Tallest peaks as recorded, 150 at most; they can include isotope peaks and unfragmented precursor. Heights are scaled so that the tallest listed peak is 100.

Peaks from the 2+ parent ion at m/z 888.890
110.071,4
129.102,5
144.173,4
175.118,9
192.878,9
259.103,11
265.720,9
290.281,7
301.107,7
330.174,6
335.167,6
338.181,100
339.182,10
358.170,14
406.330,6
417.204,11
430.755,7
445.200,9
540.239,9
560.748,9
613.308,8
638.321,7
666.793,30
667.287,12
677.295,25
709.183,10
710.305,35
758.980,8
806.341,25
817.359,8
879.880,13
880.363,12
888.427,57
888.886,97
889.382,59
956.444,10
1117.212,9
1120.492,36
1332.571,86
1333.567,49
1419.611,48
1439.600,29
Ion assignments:
mz,ion
175.118,y1
338.181,y2
540.239,y4
677.295,y5
806.341,y6
1120.492,y9
560.748,y9++
1332.571,y11
666.793,y11++
1419.611,y12
710.305,y12++
259.103,b4
358.170,b5
445.200,b6
1439.600,b15
330.174,a5
417.204,a6
879.880,p-H2O++
880.363,p-NH3++
888.886,p++
110.071,H immonium
339.182,y2 isotope
889.382,p++ isotope
1333.567,y11 isotope
Rank 1: SGGGVSPDNSIEHSDYR [firm]
Modified residues: none | Formula: C72H109N23O30 | Theoretical neutral mass: 1775.7711 Da | Matched intensity: 80% | Source protein: Pre-B-cell leukemia transcription factor 2 (PBX2, P40425)

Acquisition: The sample was obtained from Homo sapiens. Precursor fragmentation: HCD.